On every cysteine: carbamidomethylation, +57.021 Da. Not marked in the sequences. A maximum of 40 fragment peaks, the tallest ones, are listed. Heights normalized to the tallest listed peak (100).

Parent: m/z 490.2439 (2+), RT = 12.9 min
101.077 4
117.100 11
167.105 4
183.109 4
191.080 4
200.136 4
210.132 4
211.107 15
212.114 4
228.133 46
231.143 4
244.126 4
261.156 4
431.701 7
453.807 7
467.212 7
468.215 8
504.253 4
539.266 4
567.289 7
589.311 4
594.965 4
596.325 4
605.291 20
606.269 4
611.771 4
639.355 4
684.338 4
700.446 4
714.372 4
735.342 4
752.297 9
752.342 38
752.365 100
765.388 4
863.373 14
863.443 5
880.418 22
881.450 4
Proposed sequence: VQFTNENK [99%]
Modifications: none; Molecular formula: C42H66N12O15; Precursor mass error: -3.9 ppm; Intensity explained: 60%; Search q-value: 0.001; Protein: C2 domain-containing protein (T265_02254, A0A075A735); Neutral mass: 978.473 Da
Peaks accounted for:
101.077 4 none
117.100 11 none
167.105 4 none
183.109 4 none
191.080 4 none
200.136 4 a2
210.132 4 none
211.107 15 b2-NH3
212.114 4 b2-NH3 isotope
228.133 46 b2
231.143 4 none
244.126 4 y2-NH3
261.156 4 y2
431.701 7 y7-H2O++
453.807 7 none
467.212 7 none
468.215 8 none
504.253 4 y4
539.266 4 none
567.289 7 none
589.311 4 none
594.965 4 none
596.325 4 none
605.291 20 y5
606.269 4 none
611.771 4 none
639.355 4 none
684.338 4 none
700.446 4 none
714.372 4 none
735.342 4 y6-NH3
752.297 9 none
752.342 38 none
752.365 100 y6
765.388 4 none
863.373 14 y7-NH3
863.443 5 none
880.418 22 y7
881.450 4 none

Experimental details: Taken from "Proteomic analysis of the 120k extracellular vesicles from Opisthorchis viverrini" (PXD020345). This sample is of Opisthorchis viverrini origin. Conditions of this sample: material: 120k extracellular vesicles from adult worm excretory/secretory products; medium: RPMI 1640 with 1% glucose; extract: intravesicular cargo proteins (sonication release); fraction: gel slice 2. Proteins were subjected to digestion with trypsin. Recorded on TripleTOF 6600.